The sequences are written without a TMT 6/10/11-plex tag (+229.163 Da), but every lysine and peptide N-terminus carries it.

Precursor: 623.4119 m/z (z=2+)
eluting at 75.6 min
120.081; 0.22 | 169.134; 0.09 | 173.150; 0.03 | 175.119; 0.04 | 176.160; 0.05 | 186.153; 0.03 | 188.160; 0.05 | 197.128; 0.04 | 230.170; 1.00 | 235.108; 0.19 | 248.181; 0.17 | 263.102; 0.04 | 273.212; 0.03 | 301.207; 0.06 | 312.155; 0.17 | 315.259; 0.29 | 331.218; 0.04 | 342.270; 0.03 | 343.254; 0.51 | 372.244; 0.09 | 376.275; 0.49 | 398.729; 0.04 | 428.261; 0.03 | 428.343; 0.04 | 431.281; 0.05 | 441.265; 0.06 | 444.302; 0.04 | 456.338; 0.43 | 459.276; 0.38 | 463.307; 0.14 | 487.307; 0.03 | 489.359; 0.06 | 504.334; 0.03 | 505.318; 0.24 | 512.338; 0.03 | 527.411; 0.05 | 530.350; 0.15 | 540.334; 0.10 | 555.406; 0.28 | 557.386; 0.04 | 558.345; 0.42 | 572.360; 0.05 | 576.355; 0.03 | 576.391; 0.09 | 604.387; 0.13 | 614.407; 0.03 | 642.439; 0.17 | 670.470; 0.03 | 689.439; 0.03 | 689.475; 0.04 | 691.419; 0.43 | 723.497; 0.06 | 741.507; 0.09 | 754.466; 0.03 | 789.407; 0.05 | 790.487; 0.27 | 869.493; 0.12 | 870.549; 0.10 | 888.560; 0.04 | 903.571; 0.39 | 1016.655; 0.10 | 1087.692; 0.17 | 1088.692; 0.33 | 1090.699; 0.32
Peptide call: ILVSVEK (prob. 99%)
Formula: C52[13C]8H106N10[15N]2O15; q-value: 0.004; Order not shown by the fragments: none
Fragment annotation:
  230.17 tag ion
  343.25 b1
  376.28 y1
  691.42 y4
  456.34 b2
  903.57 y6
  315.26 a1
  555.41 b3
  790.49 y5
  505.32 y2
  642.44 b4
  604.39 y3
  870.55 b6
  741.51 b5
  723.50 b5-H2O
  527.41 a3
  428.34 a2
  487.31 y2-H2O
  614.41 prec-H2O^2

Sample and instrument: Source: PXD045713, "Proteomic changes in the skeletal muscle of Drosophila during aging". The sample material stems from Drosophila melanogaster. Conditions of this sample: run type: fraction series; strain: w1118; material: thorax (skeletal muscle), male; mixed conditions: age 1 week and 8 weeks; fraction: 8. Digested with trypsin. Fragmentation: HCD; instrument: Orbitrap Fusion.